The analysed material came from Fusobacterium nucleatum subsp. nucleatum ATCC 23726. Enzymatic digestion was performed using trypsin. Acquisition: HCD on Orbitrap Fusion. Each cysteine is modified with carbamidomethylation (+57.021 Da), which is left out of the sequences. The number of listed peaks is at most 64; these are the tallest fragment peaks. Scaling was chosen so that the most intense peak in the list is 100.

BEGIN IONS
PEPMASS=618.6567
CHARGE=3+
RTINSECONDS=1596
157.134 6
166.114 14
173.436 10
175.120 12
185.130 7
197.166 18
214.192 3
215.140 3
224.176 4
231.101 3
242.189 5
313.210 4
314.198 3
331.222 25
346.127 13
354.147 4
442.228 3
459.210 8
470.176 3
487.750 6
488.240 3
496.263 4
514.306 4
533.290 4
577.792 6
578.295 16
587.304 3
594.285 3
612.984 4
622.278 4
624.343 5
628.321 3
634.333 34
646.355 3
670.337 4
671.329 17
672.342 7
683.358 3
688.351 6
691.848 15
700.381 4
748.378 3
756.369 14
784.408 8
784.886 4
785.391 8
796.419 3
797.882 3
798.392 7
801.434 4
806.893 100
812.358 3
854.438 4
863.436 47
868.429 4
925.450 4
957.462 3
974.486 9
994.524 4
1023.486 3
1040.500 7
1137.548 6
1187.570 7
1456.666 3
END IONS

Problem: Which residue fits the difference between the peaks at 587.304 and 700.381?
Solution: Observed 113.077, residue mass 113.084, matched to leucine or isoleucine (L/I).

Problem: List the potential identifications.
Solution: KITEDLYW[+3.9949]IGANDRR
Reliability: 90%
Other possibilities: none

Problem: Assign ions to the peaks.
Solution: y2^2 166.114 | y1 175.120 | a2 214.192 | IT internal 215.140 | b2-H2O 224.176 | TE internal 231.101 | b2 242.189 | y2-H2O 313.210 | y2-NH3 314.198 | y2 331.222 | TED internal 346.127 | YW[+3.9949] internal 354.147 | ITED internal 459.210 | y8-NH3^2 487.750 | y8^2 496.263 | y9^2 577.792 | b5 587.304 | precursor-NH3^3 612.984 | y10^2 634.333 | y6-H2O 670.337 | y6-NH3 671.329 | b6-NH3 683.358 | y6 688.351 | y11^2 691.848 | b6 700.381 | y12^2 756.369 | y7-NH3 784.408 | y13-H2O^2 797.882 | y13-NH3^2 798.392 | y7 801.434 | y13^2 806.893 | y14-H2O^2 854.438 | y8-NH3 974.486 | y9-NH3 1137.548

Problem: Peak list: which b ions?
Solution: b2, b5 and b6.

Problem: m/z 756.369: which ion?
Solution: The m/z 756.369 peak is y12^2, meaning the last 12 residues (EDLYWIGANDRR), charge 2+.